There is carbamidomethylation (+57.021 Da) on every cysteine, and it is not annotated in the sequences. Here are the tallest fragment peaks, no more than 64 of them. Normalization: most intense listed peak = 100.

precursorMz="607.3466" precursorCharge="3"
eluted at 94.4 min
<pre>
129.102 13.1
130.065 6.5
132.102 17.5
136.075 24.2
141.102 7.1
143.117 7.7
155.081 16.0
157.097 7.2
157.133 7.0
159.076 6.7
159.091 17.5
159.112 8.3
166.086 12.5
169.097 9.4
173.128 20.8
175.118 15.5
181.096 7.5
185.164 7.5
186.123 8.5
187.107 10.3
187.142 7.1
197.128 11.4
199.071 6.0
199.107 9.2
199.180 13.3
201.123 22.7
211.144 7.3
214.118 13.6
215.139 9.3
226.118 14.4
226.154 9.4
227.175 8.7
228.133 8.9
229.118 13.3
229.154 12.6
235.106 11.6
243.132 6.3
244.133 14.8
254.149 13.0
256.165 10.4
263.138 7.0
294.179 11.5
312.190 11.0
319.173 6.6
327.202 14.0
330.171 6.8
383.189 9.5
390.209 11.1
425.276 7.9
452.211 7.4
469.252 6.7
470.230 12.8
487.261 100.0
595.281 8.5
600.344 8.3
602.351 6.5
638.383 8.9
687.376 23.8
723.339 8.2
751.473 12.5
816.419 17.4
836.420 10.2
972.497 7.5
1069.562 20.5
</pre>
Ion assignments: {"175.118": "y1 +R", "319.173": "y3 +GS", "390.209": "y4 +A", "487.261": "y5 +P", "244.133": "y5^2", "600.344": "y6 +L", "687.376": "y7 +S", "816.419": "y8 +E", "1069.562": "y11 +PGV", "157.097": "b2 +VG", "256.165": "b3 +V", "327.202": "b4 +A", "638.383": "b7 +PTL", "751.473": "b8 +L", "469.252": "y5-H2O", "470.230": "y5-NH3", "129.102": "a2", "226.118": "PAG internal", "228.133": "GVA internal", "254.149": "PGV internal", "294.179": "PTL-H2O internal", "312.190": "PTL internal", "383.189": "PGVE internal", "425.276": "PTLL internal"}
Sequence: VGVAPTLLPGVESLPAGSR
Est. probability: 99%
Mods: none
Bonds covered: 12 of 18
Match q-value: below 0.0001
Order taken from the database: V1-G2, P5-L7, P9-V11, G17-S18

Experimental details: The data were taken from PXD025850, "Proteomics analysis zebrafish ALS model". The sample under study is from Danio rerio. Sample conditions: material: whole larvae; time: 6 days post fertilization. Protein cleavage by trypsin. Analysis was carried out on Q Exactive.